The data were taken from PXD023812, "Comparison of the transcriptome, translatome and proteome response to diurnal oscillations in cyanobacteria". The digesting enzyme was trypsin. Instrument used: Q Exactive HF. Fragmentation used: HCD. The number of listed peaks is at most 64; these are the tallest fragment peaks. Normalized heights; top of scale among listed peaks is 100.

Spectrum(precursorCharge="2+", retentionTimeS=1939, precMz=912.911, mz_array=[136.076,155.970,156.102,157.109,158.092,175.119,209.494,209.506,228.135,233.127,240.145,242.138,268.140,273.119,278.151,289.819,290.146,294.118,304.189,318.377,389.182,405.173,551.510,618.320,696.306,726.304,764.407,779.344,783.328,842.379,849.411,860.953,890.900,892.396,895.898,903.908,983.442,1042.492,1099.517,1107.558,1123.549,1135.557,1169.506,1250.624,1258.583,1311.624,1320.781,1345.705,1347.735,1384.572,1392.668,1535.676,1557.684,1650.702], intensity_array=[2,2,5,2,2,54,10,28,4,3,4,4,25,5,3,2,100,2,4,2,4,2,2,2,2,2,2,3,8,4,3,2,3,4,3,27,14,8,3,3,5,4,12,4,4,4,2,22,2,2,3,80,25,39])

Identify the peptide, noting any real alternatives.
#1 [-17.0265]-QRPYQGESLGGTYDDR (confidence 99%)

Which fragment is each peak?
136.076 immonium Y, 157.109 y1-18, 158.092 y1-17, 175.119 y1, 228.135 int LGG, 240.145 a2, 268.140 b2, 273.119 y2-17, 290.146 y2, 389.182 int PYQ, 405.173 y3, 696.306 b6-17, 726.304 y6, 779.344 y14^2+, 783.328 y7, 842.379 b7, 903.908 precursor-18^2+, 983.442 y9, 1042.492 b9, 1099.517 b10, 1169.506 y11, 1535.676 b14, 1557.684 y14, 1650.702 b15

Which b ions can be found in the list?
b2, b7, b9, b10, b14 and b15.

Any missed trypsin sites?
None present.